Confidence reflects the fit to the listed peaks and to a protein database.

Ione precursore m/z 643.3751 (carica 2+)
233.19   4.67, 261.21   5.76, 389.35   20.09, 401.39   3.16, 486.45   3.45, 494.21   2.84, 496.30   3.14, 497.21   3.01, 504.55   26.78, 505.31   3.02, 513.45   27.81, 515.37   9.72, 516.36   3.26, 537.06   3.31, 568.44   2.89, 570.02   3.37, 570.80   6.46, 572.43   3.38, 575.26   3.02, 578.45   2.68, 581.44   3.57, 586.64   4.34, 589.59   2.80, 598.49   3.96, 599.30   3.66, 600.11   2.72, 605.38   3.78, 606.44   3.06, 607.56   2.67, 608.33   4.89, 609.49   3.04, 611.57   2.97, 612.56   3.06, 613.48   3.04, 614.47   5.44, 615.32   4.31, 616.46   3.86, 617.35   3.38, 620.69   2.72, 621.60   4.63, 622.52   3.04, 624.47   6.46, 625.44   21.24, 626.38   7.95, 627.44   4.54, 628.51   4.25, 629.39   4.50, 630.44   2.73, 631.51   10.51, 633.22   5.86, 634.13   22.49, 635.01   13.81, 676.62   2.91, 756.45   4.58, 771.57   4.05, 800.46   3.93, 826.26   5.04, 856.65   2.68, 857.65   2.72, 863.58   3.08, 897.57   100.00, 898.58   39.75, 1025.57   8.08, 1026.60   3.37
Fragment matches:
897.57	y7
898.58	y7+i
513.45	y8^2
634.13	prec-H2O^2
389.35	b3
515.37	y4
1025.57	y8
261.21	b2
614.47	y5
233.19	a2
771.57	b6
800.46	y6
486.45	b4
1026.60	y8+i
516.36	y4+i
401.39	y3
Peptide call: LFQPWVNLLR
Certainty: 0.99
Mods: none
Elemental formula: C63H96N16O13
Theoretical neutral mass: 1284.7343 Da
Mass error: +1.1 ppm
Share of listed intensity explained: 53%
Cleavages seen: 6 of 9

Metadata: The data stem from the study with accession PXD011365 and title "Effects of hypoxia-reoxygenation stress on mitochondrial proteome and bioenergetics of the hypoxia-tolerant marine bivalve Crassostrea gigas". The sample comes from Magallana gigas. Protease used: trypsin. Fragment m/z values are accurate only to about 0.5.